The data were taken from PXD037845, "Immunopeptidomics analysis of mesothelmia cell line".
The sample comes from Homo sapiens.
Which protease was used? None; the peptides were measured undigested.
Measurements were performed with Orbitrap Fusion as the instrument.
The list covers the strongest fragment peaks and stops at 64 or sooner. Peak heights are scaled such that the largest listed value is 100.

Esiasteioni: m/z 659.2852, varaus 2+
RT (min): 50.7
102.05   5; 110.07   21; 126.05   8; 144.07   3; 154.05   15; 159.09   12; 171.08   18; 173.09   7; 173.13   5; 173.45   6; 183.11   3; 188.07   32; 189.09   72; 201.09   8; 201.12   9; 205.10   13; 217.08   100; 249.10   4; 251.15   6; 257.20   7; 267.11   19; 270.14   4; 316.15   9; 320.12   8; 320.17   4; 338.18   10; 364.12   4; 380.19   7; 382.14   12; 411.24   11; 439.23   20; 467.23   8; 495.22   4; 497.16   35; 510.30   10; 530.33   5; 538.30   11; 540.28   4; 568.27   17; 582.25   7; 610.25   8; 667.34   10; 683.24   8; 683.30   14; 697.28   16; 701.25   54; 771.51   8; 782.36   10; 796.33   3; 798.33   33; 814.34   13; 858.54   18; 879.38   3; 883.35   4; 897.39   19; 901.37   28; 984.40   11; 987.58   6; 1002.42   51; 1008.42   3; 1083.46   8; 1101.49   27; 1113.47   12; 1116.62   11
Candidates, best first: {"SEVTSLHEDDW": "firm, 99%"}
Modified residues: none | Formula: C56H80N14O23 | Monoisotopic mass: 1316.5521 Da | Precursor error: +2.9 ppm | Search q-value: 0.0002 | Protein's organism: Homo sapiens | Observed mass: 1316.556 Da | Residues the ladder does not order: S1-E2, H7-D9
Fragment assignments:
217.08	b2
189.09	a2
701.25	y5
1002.42	y8
497.16	internal HEDD
901.37	y7
1101.49	y9
110.07	immonium H
439.23	internal TSLH
267.11	internal HE
814.34	y6
205.10	y1
1113.47	b10
159.09	immonium W
382.14	internal HED
984.40	y8-H2O
338.18	internal SLH
316.15	b3
201.12	internal VT
320.12	y2
683.24	y5-H2O
467.23	internal SLHE
380.19	internal LHE
251.15	internal LH
102.05	immonium E
173.13	internal VT-CO
883.35	y7-H2O
495.22	internal LHED
249.10	internal HE-H2O
364.12	internal HED-H2O
320.17	internal SLH-H2O
796.33	y6-H2O
183.11	internal VT-H2O
Looks chimeric with: AEEESLKERLI (2+), giving b2 201.09, y4 530.33, y6 771.51, y7 858.54, y8 987.58